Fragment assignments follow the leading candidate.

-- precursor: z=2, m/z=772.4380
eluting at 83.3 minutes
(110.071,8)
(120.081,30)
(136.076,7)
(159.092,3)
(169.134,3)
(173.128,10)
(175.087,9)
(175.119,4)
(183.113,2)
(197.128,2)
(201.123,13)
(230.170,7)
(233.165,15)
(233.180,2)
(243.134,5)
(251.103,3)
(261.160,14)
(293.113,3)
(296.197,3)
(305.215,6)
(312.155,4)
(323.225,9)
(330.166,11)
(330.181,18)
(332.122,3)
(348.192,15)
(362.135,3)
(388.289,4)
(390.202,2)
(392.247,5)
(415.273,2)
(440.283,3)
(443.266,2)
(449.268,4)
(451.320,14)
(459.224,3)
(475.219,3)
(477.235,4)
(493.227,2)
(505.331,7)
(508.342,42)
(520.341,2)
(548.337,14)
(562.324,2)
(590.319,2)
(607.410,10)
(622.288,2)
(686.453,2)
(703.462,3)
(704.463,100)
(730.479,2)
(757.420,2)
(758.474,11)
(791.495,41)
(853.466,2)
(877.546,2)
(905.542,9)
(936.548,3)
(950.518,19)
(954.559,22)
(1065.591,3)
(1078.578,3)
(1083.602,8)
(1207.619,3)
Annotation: {"Imm-F": 120.081, "Imm-Y": 136.076, "PV-CO internal": 169.134, "LS-CO internal": 173.128, "LS-H2O internal": 183.113, "PV internal": 197.128, "LS internal": 201.123, "a2+": 233.165, "LE internal": 243.134, "YS internal": 251.103, "b2+": 261.160, "EY internal": 293.113, "tag ion": 305.215, "SLE-H2O internal": 312.155, "SLE internal": 330.166, "b3-H2O+": 330.181, "b3+": 348.192, "b4-H2O+": 443.266, "y1+": 451.320, "SLEY internal": 493.227, "y2+": 508.342, "a5+": 562.324, "b5+": 590.319, "y3+": 607.410, "y4-H2O+": 686.453, "y4+": 704.463, "y5+": 791.495, "y6-H2O+": 936.548, "y6+": 954.559, "y7-H2O+": 1065.591, "y7+": 1083.602}
Rank 1: FLSLEYSPVGK[TMTpro] (prob. 99%)
Elemental formula: C67[13C]7H115N13[15N]2O20; Monoisotopic mass: 1542.8618 Da; Bond coverage: 9 of 10; Precursor neutral mass: 1542.861 Da; Stretches of unproven order: F1-L2

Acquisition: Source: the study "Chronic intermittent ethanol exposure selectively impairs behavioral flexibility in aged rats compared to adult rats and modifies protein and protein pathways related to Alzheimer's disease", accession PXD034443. The sample is from Rattus norvegicus. Digestion protease: trypsin. Instrument: Q Exactive HF.